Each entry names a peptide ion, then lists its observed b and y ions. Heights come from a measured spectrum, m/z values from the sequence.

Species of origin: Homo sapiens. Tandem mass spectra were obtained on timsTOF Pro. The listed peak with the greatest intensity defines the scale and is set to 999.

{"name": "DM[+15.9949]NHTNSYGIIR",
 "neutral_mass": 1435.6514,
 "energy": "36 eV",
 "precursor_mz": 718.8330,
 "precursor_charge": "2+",
 "data": {"263.070": [550, "b(2)"], "377.113": [786, "b(3)"], "458.309": [999, "y(4)"], "514.171": [247, "b(4)"], "615.219": [471, "b(5)"], "621.372": [292, "y(5)"], "708.404": [528, "y(6)"], "822.447": [460, "y(7)"], "923.495": [449, "y(8)"], "979.357": [146, "b(8)"], "1060.553": [427, "y(9)"], "1262.547": [988, "b(11)"]}}

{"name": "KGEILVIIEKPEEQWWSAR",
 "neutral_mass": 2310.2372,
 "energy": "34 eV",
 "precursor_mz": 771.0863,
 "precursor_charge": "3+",
 "data": {"315.166": [379, "b(3)"], "333.188": [862, "y(3)"], "428.250": [443, "b(4)"], "519.267": [532, "y(4)"], "541.334": [483, "b(5)"], "594.775": [999, "y(9)++"], "640.403": [491, "b(6)"], "658.823": [508, "y(10)++"], "675.406": [403, "b(12)++"], "705.347": [588, "y(5)"], "723.344": [226, "y(11)++"], "753.487": [540, "b(7)"], "779.886": [379, "y(12)++"], "833.405": [282, "y(6)"], "836.428": [814, "y(13)++"], "866.571": [628, "b(8)"], "885.962": [354, "y(14)++"], "942.504": [677, "y(15)++"], "962.448": [467, "y(7)"], "995.614": [362, "b(9)"], "999.046": [660, "y(16)++"], "1091.490": [89, "y(8)"], "1092.078": [258, "y(18)++"], "1123.708": [395, "b(10)"], "1188.543": [379, "y(9)"], "1316.638": [218, "y(10)"]}}

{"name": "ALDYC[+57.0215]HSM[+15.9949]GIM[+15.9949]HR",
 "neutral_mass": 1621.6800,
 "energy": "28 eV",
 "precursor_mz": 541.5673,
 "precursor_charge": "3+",
 "data": {"312.178": [243, "y(2)"], "388.681": [221, "y(6)++"], "459.213": [65, "y(3)"], "580.742": [999, "y(9)++"], "629.319": [330, "y(5)"], "662.273": [491, "y(10)++"], "719.787": [416, "y(11)++"], "776.329": [238, "y(12)++"], "776.354": [464, "y(6)"]}}

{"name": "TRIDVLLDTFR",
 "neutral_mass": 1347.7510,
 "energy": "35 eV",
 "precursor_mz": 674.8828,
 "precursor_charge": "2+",
 "data": {"258.156": [161, "b(2)"], "371.240": [117, "b(3)"], "423.235": [999, "y(3)"], "486.267": [610, "b(4)"], "538.262": [134, "y(4)"], "585.336": [188, "b(5)"], "651.346": [285, "y(5)"], "698.420": [295, "b(6)"], "764.430": [84, "y(6)"], "811.504": [84, "b(7)"], "863.499": [369, "y(7)"], "926.531": [359, "b(8)"], "978.525": [194, "y(8)"], "1027.578": [184, "b(9)"], "1091.609": [221, "y(9)"], "1174.647": [191, "b(10)"]}}

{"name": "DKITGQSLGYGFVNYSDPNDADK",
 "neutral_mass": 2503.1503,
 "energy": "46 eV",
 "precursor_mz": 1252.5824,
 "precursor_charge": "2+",
 "data": {"333.177": [718, "y(3)"], "458.261": [732, "b(4)"], "562.247": [999, "y(5)"], "643.341": [859, "b(6)"], "659.299": [746, "y(6)"], "843.457": [563, "b(8)"], "861.358": [155, "y(8)"], "1120.563": [155, "b(11)"], "1138.465": [338, "y(10)"], "1441.623": [802, "y(13)"]}}

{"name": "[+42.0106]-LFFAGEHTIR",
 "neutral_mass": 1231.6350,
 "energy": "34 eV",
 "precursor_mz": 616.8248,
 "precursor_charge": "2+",
 "data": {"288.203": [479, "y(2)"], "303.170": [716, "b(2)"], "389.251": [505, "y(3)"], "450.239": [51, "b(3)"], "521.276": [335, "b(4)"], "526.310": [639, "y(4)"], "578.297": [355, "b(5)"], "655.352": [778, "y(5)"], "712.374": [994, "y(6)"], "783.411": [999, "y(7)"], "930.479": [808, "y(8)"], "1077.548": [335, "y(9)"]}}

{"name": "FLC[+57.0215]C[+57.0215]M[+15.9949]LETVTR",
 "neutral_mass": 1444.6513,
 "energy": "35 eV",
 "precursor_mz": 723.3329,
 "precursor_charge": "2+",
 "data": {"276.167": [999, "y(2)"], "375.235": [469, "y(3)"], "421.190": [520, "b(3)"], "476.283": [275, "y(4)"], "581.221": [683, "b(4)"], "605.325": [744, "y(5)"], "718.409": [785, "y(6)"], "728.256": [255, "b(5)"], "865.445": [754, "y(7)"], "1025.475": [418, "y(8)"], "1185.506": [459, "y(9)"]}}

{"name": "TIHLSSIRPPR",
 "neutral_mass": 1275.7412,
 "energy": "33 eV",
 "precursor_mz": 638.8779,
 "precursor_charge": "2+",
 "data": {"352.198": [939, "b(3)"], "369.224": [999, "y(3)"], "465.282": [614, "b(4)"], "525.326": [277, "y(4)"], "552.314": [313, "b(5)"], "638.410": [193, "y(5)"], "639.346": [770, "b(6)"], "725.442": [819, "y(6)"], "812.474": [987, "y(7)"], "908.531": [505, "b(8)"], "925.558": [590, "y(8)"], "1062.617": [505, "y(9)"]}}